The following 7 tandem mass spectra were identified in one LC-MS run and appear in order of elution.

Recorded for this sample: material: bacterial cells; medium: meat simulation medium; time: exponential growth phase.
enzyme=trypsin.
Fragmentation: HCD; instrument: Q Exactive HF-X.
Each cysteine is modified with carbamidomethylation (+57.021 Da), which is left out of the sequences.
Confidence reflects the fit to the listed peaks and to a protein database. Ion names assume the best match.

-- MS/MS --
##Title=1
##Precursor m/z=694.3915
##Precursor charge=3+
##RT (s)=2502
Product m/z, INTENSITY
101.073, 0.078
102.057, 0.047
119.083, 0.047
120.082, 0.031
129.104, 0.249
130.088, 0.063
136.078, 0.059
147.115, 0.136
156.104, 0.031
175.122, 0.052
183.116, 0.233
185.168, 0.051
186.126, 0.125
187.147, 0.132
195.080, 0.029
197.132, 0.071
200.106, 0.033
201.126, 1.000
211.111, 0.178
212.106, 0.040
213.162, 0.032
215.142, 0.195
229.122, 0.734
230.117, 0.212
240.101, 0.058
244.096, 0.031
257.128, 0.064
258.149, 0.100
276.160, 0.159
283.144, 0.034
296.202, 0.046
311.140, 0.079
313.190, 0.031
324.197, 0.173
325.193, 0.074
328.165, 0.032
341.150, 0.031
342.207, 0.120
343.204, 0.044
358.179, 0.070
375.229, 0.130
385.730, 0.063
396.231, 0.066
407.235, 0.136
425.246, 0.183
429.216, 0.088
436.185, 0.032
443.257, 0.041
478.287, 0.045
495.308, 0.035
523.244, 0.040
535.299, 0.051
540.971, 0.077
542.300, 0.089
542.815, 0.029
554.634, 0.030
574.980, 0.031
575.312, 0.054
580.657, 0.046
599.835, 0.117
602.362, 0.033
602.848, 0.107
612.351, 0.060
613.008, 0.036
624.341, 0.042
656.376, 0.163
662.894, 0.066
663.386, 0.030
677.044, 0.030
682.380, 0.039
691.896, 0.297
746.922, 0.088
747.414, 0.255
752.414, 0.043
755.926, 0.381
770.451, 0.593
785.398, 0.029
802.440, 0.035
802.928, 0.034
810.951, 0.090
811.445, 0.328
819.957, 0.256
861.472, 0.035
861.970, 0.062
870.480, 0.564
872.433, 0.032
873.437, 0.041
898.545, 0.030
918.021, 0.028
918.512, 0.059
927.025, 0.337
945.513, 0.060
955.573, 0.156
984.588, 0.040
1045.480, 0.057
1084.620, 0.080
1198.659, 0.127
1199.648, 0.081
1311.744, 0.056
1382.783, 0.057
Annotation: 101.073 is imm Q | 102.057 is a1 | 129.104 is y1-18 | 130.088 is y1-17 | 147.115 is y1 | 185.168 is internal VL-28 | 186.126 is internal GK | 187.147 is internal LT-28 | 197.132 is internal LT-18 | 200.106 is internal QA | 201.126 is a2 | 211.111 is b2-18 | 212.106 is internal TQ-18 | 213.162 is internal VL | 215.142 is internal LT | 229.122 is b2 | 230.117 is internal TQ | 244.096 is internal NE | 257.128 is internal QQ | 258.149 is y2-18 | 276.160 is y2 | 283.144 is internal PAN | 313.190 is internal QAL | 324.197 is b3-18 | 325.193 is internal LTQ-18 | 328.165 is internal QQA | 342.207 is b3 | 343.204 is internal LTQ | 358.179 is internal TQQ | 375.229 is y3 | 385.730 is y7^2 | 396.231 is internal PANI | 425.246 is b4-18 | 429.216 is internal TQQA | 443.257 is b4 | 478.287 is y9^2 | 542.815 is y10^2 | 580.657 is y16^3 | 599.835 is y11^2 | 602.362 is y5 | 624.341 is internal PANIVE | 656.376 is y12^2 | 691.896 is y13^2 | 746.922 is y14-18^2 | 747.414 is y14-17^2 | 755.926 is y14^2 | 770.451 is y7 | 810.951 is y15-18^2 | 811.445 is y15-17^2 | 819.957 is y15^2 | 861.472 is y16-18^2 | 861.970 is y16-17^2 | 870.480 is y16^2 | 898.545 is y8 | 918.021 is y17-18^2 | 918.512 is y17-17^2 | 927.025 is y17^2 | 955.573 is y9 | 1084.620 is y10 | 1198.659 is y11 | 1311.744 is y12 | 1382.783 is y13
Plausible peptides:
  EVLTQQALNEGKPANIVEK, 99%
Formula: C90H153N25O31
Backbone bonds with an ion: 15 of 18
Residues whose order the peaks leave open: E1-V2, P13-A14, N15-I16

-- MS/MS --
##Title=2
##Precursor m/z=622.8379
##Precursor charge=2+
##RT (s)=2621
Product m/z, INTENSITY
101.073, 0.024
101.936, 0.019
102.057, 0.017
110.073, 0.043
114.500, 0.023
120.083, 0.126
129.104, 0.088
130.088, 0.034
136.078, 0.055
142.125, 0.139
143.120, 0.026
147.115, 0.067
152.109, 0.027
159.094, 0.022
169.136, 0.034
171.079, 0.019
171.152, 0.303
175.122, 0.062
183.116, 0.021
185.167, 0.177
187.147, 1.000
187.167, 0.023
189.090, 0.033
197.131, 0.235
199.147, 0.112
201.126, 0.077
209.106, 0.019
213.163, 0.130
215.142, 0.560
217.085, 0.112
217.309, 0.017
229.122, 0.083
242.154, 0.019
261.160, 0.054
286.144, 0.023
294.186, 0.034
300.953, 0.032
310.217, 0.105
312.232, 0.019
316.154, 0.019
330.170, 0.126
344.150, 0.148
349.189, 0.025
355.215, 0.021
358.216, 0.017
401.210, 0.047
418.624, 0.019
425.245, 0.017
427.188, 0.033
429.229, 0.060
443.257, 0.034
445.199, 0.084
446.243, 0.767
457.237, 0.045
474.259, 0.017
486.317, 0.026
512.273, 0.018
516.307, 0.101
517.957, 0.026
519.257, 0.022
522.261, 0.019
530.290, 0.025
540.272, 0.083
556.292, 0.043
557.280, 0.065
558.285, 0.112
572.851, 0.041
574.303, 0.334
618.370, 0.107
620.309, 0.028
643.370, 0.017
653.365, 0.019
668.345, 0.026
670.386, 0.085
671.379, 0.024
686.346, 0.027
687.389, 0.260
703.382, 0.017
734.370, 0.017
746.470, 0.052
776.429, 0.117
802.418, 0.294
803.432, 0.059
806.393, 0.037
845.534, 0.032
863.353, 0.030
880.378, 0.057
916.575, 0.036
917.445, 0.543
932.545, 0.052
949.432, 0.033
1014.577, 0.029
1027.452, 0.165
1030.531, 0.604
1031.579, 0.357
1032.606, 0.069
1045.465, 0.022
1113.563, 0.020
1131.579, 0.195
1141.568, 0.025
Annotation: 101.073 is imm Q | 175.122 is y1 | 187.147 is a2 | 197.131 is b2-18 | 201.126 is internal LD-28 | 215.142 is b2 | 229.122 is internal LD | 242.154 is internal IQ | 310.217 is b3-18 | 344.150 is internal LDD | 349.189 is y3 | 425.245 is b4-18 | 443.257 is b4 | 445.199 is internal TLDD | 446.243 is y4 | 457.237 is internal LDDI | 530.290 is a5 | 540.272 is b5-18 | 556.292 is y5-18 | 557.280 is y5-17 | 558.285 is b5 | 574.303 is y5 | 653.365 is b6-18 | 687.389 is y6 | 802.418 is y7 | 917.445 is y8 | 1030.531 is y9 | 1113.563 is y10-18 | 1131.579 is y10
Plausible peptides:
  ITLDDIQPSSR, 99%
Formula: C52H89N15O20
Backbone bonds with an ion: 9 of 10
Residues whose order the peaks leave open: none
Probably mixed in: TIDAVKPFLNK (2+, m/z 623.37): 147.115 is y1 | 261.160 is y2 | 330.170 is b3 | 401.210 is b4 | 618.370 is y5 | 746.470 is y6 | 845.534 is y7 | 916.575 is y8

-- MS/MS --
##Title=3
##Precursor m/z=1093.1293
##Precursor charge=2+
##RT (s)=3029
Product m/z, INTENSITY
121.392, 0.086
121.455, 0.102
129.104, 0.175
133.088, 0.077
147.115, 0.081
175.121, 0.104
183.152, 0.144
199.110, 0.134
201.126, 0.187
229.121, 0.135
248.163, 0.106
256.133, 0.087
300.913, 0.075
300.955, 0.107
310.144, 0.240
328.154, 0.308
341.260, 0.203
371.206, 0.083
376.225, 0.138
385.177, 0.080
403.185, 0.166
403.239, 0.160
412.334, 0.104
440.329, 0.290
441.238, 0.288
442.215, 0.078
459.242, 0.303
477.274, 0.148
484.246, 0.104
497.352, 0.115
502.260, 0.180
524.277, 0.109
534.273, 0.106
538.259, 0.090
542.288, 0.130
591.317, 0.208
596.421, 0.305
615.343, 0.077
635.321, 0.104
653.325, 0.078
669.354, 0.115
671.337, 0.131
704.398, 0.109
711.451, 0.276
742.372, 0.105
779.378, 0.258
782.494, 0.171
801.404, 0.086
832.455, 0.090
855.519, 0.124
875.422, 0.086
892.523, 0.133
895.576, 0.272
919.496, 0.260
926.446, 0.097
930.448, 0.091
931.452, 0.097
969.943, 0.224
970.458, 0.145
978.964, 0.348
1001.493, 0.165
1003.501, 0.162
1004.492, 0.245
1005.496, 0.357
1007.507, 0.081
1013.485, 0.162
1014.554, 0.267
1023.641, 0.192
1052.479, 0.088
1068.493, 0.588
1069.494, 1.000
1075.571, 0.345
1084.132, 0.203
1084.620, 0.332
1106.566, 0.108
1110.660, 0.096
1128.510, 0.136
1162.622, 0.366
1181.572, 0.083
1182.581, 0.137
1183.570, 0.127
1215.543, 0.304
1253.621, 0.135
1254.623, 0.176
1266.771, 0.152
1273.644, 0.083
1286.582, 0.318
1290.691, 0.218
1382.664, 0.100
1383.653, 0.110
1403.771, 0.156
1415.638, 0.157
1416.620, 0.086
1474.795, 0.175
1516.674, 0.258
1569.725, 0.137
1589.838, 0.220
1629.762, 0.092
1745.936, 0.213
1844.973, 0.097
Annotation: 129.104 is y1-18 | 147.115 is y1 | 248.163 is y2 | 341.260 is b3 | 376.225 is y4 | 412.334 is a4 | 440.329 is b4 | 477.274 is y5 | 497.352 is b5 | 591.317 is y6 | 596.421 is b6 | 704.398 is y7 | 711.451 is b7 | 782.494 is b8 | 832.455 is y8 | 895.576 is b9 | 919.496 is y9 | 1023.641 is b10 | 1084.132 is prec-18^2 | 1084.620 is prec-17^2 | 1110.660 is b11 | 1162.622 is y12 | 1266.771 is b13 | 1273.644 is y13-17 | 1290.691 is y13 | 1403.771 is y14 | 1474.795 is y15 | 1589.838 is y16 | 1745.936 is y18 | 1844.973 is y19
Plausible peptides:
  KLVVGVDALQSGVSQLNTGATK, 99%
Formula: C94H165N27O32
Backbone bonds with an ion: 17 of 21
Residues whose order the peaks leave open: K1-V3, G12-V13, G19-A20
Probably mixed in: SSVEVLDAEAIPEAM[+15.9949]TNAYR (2+, m/z 1091.54): 175.121 is y1 | 403.185 is b4 | 502.260 is b5 | 615.343 is b6 | 930.448 is b9 | 1001.493 is b10 | 1068.493 is y9 | 1181.572 is y10

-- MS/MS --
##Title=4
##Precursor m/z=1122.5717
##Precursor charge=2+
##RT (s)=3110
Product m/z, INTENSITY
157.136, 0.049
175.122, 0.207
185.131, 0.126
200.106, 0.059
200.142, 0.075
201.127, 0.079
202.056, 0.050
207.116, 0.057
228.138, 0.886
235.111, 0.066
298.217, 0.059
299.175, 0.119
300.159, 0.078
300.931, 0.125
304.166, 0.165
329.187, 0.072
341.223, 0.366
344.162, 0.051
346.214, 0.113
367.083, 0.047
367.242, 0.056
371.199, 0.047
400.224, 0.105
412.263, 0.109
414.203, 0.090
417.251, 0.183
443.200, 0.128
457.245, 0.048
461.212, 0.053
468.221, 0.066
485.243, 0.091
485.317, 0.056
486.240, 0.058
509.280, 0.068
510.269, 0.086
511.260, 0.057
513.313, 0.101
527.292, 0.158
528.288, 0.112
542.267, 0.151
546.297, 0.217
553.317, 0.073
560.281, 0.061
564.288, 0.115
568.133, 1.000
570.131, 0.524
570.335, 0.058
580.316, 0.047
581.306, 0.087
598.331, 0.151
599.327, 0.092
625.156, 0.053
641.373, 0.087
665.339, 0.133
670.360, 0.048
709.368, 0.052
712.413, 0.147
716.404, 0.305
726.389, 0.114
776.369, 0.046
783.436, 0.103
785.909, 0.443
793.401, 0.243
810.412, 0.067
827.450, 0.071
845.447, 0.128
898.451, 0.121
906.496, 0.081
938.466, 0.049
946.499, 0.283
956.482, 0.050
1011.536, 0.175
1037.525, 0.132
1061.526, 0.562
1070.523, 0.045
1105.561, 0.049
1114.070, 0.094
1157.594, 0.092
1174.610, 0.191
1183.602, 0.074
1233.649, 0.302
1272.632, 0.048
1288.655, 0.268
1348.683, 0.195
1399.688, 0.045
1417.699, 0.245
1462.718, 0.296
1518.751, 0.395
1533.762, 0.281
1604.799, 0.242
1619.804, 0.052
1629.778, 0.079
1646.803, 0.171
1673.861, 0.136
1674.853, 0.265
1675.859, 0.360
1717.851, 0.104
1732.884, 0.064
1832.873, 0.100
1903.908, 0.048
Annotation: 157.136 is internal IA-28 | 175.122 is y1 | 185.131 is internal IA | 200.106 is internal AQ | 200.142 is a2 | 228.138 is b2 | 299.175 is internal NIA | 300.159 is internal IAD | 304.166 is y2 | 341.223 is b3 | 371.199 is internal IADA | 400.224 is y3-17 | 412.263 is b4 | 414.203 is internal NIAD | 417.251 is y3 | 509.280 is b5-18 | 527.292 is b5 | 528.288 is y4-18 | 546.297 is y4 | 570.335 is a6 | 580.316 is b6-18 | 581.306 is b6-17 | 598.331 is b6 | 641.373 is y5-18 | 716.404 is y6 | 726.389 is b7 | 810.412 is b8-17 | 845.447 is y7 | 938.466 is b9-18 | 946.499 is y8 | 956.482 is b9 | 1061.526 is y9 | 1070.523 is b10 | 1157.594 is y10-17 | 1174.610 is y10 | 1183.602 is b11 | 1288.655 is y11 | 1399.688 is b13 | 1417.699 is y12 | 1518.751 is y13 | 1629.778 is y14-17 | 1646.803 is y14 | 1717.851 is y15 | 1832.873 is y16 | 1903.908 is y17
Plausible peptides:
  LNIADAQTENIDTEGLEIER, 99%
Formula: C93H154N26O38
Backbone bonds with an ion: 17 of 19
Residues whose order the peaks leave open: L1-N2, G15-L16

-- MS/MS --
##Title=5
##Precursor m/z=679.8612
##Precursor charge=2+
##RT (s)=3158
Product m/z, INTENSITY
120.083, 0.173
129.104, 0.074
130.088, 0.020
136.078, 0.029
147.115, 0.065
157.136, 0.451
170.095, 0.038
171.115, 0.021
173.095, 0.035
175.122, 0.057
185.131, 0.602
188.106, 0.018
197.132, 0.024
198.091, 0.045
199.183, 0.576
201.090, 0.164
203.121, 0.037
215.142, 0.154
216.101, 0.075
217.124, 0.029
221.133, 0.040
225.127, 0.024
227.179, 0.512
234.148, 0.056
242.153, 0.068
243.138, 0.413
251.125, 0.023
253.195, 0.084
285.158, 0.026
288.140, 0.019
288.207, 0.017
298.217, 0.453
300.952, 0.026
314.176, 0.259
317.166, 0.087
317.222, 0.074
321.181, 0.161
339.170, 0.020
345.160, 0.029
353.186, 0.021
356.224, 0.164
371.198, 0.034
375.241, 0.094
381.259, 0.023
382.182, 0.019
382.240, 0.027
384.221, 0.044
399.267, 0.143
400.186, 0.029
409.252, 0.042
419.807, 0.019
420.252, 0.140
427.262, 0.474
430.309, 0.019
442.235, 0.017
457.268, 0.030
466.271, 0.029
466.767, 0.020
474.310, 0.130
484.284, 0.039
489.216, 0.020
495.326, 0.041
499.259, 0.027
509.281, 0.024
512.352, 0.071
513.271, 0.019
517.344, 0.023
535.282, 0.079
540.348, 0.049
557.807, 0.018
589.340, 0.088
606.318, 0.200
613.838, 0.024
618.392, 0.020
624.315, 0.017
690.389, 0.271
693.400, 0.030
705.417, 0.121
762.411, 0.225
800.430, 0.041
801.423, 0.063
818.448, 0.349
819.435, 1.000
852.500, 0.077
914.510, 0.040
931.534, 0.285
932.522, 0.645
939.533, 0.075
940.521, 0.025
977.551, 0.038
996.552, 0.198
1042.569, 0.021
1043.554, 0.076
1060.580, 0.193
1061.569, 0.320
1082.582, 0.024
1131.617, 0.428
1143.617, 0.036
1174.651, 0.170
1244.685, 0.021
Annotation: 120.083 is imm F | 129.104 is y1-18 | 130.088 is y1-17 | 147.115 is y1 | 188.106 is a3 | 198.091 is b3-18 | 216.101 is b3 | 317.222 is y3 | 345.160 is b4-18 | 430.309 is y4 | 489.216 is b6-18 | 517.344 is y5 | 613.838 is y12-18^2 | 618.392 is y6 | 705.417 is y7 | 852.500 is y8 | 939.533 is y9 | 996.552 is y10 | 1143.617 is y11 | 1244.685 is y12
Plausible peptides:
  GGTFGSFSTSIGLK, 90%
Formula: C61H95N15O20
Backbone bonds with an ion: 11 of 13
Residues whose order the peaks leave open: G12-L13
Probably mixed in: AILELGGVADVSSK (2+, m/z 679.89): 185.131 is b2 | 234.148 is y2 | 298.217 is b3 | 321.181 is y3 | 420.252 is y4 | 427.262 is b4 | 535.282 is y5 | 540.348 is b5 | 606.318 is y6 | 762.411 is y8 | 819.435 is y9 | 932.522 is y10 | 1061.569 is y11 | 1174.651 is y12

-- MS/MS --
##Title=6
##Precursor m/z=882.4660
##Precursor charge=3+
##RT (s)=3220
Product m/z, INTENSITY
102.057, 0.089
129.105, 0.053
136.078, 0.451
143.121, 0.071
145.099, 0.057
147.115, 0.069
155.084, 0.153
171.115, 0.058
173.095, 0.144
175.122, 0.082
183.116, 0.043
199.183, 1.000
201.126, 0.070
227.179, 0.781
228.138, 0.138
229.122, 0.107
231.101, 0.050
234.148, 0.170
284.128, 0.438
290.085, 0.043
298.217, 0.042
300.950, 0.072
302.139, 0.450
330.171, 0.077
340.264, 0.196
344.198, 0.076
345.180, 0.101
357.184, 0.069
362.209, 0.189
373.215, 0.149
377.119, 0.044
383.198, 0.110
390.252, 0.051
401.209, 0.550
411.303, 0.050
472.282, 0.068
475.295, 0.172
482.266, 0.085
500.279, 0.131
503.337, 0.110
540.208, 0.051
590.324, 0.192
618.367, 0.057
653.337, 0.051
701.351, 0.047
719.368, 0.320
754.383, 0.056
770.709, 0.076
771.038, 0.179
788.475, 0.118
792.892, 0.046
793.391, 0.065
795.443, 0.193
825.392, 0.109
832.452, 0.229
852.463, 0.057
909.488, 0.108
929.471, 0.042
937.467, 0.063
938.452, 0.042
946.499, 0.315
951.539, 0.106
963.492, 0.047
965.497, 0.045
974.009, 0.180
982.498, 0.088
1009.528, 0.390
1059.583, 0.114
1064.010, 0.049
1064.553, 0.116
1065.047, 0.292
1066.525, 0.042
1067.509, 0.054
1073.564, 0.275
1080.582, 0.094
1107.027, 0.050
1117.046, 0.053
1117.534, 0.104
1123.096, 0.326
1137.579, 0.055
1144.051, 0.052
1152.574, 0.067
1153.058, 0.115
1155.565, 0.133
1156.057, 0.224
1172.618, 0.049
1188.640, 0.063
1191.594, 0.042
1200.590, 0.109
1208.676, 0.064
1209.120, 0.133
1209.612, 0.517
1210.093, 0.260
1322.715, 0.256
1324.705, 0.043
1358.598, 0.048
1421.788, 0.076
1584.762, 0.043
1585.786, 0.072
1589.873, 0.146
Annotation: 102.057 is imm E | 136.078 is imm Y | 143.121 is internal AV-28 | 145.099 is a2 | 155.084 is b2-18 | 171.115 is internal AV | 173.095 is b2 | 175.122 is y1 | 183.116 is internal LS-18 | 201.126 is internal LS | 228.138 is internal VQ | 229.122 is internal EV | 231.101 is internal TE | 284.128 is b3-18 | 302.139 is b3 | 330.171 is internal TEV | 373.215 is a4 | 383.198 is b4-18 | 390.252 is y3 | 401.209 is b4 | 472.282 is a5 | 482.266 is b5-18 | 500.279 is b5 | 503.337 is y4 | 618.367 is y5 | 788.475 is y7 | 795.443 is y14^2 | 852.463 is y15^2 | 909.488 is y16^2 | 951.539 is y8 | 965.497 is y17-17^2 | 974.009 is y17^2 | 1009.528 is y18^2 | 1064.553 is y19-18^2 | 1065.047 is y19-17^2 | 1073.564 is y19^2 | 1080.582 is y9 | 1123.096 is y20^2 | 1172.618 is y21^2 | 1322.715 is y11 | 1421.788 is y12 | 1589.873 is y14
Plausible peptides:
  ATEVVQAENNPAVLEEYGLDLSKR, 99%
Formula: C114H185N31O41
Backbone bonds with an ion: 18 of 23
Residues whose order the peaks leave open: A1-T2, P11-A12, L14-E15, G18-L19, S22-K23
Probably mixed in: IILATTEHTLDSCELNLEDIQSK (3+, m/z 881.79): 147.115 is y1 | 227.179 is b2 | 234.148 is y2 | 340.264 is b3 | 362.209 is y3 | 411.303 is b4 | 475.295 is y4 | 590.324 is y5 | 719.368 is y6 | 832.452 is y7 | 946.499 is y8 | 1059.583 is y9 | 1208.676 is b11

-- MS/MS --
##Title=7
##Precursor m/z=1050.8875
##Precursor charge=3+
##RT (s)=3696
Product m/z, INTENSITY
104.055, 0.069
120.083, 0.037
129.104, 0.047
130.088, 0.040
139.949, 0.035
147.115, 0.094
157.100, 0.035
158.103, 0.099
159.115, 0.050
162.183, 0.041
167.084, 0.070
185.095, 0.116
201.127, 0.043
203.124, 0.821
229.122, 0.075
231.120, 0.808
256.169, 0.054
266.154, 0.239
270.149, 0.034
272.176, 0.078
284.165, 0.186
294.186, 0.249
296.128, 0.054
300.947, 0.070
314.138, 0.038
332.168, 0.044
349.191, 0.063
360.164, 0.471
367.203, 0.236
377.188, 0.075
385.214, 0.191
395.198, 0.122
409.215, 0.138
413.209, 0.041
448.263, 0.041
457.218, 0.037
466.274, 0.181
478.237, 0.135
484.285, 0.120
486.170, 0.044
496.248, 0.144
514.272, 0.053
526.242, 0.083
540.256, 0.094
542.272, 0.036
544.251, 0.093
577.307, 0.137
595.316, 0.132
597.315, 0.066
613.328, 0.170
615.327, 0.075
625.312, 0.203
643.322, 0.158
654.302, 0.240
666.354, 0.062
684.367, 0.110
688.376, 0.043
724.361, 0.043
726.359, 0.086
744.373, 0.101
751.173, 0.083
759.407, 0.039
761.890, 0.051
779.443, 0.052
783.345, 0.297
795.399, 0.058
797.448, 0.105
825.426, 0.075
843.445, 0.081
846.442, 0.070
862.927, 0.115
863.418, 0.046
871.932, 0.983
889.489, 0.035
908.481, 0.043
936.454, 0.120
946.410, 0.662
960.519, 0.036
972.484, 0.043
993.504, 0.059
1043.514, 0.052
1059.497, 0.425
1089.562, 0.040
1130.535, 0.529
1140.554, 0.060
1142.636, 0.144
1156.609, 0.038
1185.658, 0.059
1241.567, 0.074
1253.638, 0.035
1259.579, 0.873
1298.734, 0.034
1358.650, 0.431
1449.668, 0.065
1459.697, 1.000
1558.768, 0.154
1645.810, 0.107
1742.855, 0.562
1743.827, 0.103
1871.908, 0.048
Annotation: 104.055 is imm M | 120.083 is imm F | 129.104 is y1-18 | 130.088 is y1-17 | 147.115 is y1 | 613.328 is y5-18 | 688.376 is y6 | 759.407 is y7 | 761.890 is y14^2 | 843.445 is b7 | 846.442 is y8 | 993.504 is y9 | 1140.554 is y10 | 1185.658 is b10 | 1253.638 is y11 | 1298.734 is b11
Plausible peptides:
  FIHFGQLTQLITNDPTAIM[+15.9949]FSAGNEQLK, 90%
Formula: C142H220N36O43S
Backbone bonds with an ion: 11 of 27
Residues whose order the peaks leave open: F1-L7, T8-L10, T12-D14, P15-A17, G23-L27